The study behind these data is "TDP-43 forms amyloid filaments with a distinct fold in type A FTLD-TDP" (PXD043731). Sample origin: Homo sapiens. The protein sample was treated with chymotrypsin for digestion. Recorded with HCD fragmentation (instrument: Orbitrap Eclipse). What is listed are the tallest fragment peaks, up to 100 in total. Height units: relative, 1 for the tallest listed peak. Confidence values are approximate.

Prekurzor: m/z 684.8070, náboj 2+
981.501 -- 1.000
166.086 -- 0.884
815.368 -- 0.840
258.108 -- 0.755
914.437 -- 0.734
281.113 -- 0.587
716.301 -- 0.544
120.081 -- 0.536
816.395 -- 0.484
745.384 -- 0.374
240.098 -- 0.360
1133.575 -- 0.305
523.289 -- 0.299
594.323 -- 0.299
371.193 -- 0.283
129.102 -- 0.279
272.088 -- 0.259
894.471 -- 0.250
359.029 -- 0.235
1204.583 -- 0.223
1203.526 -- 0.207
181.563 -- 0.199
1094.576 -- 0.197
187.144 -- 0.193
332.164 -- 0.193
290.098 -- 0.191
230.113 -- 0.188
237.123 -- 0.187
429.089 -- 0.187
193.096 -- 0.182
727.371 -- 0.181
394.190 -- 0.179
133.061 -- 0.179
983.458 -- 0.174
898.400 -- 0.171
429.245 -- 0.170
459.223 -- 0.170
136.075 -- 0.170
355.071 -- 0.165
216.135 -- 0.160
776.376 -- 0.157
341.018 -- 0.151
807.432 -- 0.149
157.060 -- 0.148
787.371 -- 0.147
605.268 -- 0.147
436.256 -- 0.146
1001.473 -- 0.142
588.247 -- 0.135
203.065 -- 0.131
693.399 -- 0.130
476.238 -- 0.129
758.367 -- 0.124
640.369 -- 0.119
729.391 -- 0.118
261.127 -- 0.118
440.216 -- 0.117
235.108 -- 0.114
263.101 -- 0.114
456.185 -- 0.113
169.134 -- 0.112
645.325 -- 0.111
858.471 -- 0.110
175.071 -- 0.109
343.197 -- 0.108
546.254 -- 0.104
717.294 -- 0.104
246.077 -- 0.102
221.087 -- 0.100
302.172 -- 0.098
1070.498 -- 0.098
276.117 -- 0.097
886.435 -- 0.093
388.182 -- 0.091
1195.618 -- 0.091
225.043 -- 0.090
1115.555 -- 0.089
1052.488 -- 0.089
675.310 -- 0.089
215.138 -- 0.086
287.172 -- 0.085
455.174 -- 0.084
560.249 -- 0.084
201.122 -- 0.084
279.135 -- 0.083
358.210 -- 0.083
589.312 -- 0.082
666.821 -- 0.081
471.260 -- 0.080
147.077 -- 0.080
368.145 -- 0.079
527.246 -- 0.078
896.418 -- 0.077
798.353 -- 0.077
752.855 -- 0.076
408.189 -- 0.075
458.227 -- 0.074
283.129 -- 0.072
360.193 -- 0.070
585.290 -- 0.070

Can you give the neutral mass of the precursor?
Evaluating 2 × (m/z − 1.00728) gives 1367.599 Da.

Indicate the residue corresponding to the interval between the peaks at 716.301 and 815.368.
The step is 99.067; valine (V) has residue mass 99.068 and matches it.

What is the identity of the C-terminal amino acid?
Phenylalanine, F.

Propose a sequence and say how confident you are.
GYTEHQVVSSDF
Assignment confidence: high

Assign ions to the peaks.
166.086 y1 +F; 281.113 y2 +D; 368.145 y3 +S; 455.174 y4 +S; 588.247 b5; 716.301 b6 +Q; 815.368 b7 +V; 408.189 b7++; 914.437 b8 +V; 1001.473 b9 +S; 1203.526 b11 +SD; 263.101 y2-H2O; 896.418 b8-H2O; 983.458 b9-H2O; 1070.498 b10-H2O; 193.096 a2; 560.249 a5; 787.371 a7; 272.088 int. SSD-H2O; 290.098 int. SSD; 120.081 F immonium; 136.075 Y immonium

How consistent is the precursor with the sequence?
The error is +0.1 ppm, given a calculated m/z of 684.8070.

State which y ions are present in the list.
y1, y2, y3 and y4.

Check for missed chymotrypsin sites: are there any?
Yes; the enzyme missed 1, after Y2.

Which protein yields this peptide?
Glyceraldehyde-3-phosphate dehydrogenase (GAPDH, P04406), residues 275 to 286.